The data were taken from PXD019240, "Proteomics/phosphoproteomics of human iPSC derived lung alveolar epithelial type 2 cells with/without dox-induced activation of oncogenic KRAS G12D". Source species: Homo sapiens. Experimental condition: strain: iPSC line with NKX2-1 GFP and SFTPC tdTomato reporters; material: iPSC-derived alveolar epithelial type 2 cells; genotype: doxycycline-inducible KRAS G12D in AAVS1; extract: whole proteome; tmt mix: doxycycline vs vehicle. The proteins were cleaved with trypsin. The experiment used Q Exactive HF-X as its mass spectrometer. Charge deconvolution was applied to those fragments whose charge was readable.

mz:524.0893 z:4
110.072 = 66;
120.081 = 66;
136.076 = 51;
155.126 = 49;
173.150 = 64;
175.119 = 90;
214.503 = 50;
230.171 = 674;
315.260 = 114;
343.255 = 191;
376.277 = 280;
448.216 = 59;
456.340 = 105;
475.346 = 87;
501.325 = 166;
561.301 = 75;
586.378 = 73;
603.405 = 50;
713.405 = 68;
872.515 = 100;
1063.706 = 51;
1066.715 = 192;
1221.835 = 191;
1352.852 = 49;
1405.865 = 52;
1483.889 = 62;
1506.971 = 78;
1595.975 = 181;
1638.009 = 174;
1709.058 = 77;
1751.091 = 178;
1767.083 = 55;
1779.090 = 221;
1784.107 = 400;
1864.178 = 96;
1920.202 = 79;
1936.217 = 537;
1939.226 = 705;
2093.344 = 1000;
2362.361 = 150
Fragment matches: 376.277 (y(1)) | 1221.835 (y(4)) | 1506.971 (y(7)) | 1638.009 (y(8)) | 1751.091 (y(9)) | 343.255 (b(1)) | 456.340 (b(2)) | 872.515 (b(6)) | 315.260 (a(1)) | 2093.344 (parent) | 586.378 (internal LDK[+229.1629]) | 230.171 (intact tag)
Peptide call: [+229.1629]-IIMGLDK[+229.1629]MK[+229.1629]K[+229.1629] - 99%
Modified residues: a TMT 6/10/11-plex tag on the N-terminus, a TMT 6/10/11-plex tag on K7, a TMT 6/10/11-plex tag on K9 and a TMT 6/10/11-plex tag on K10 | Monoisotopic mass: 2092.3288 Da | Backbone bonds with an ion: 5 of 9 | Source protein: Nuclear cap-binding protein subunit 2 (NCBP2, P52298) | Precursor neutral mass: 2092.328 Da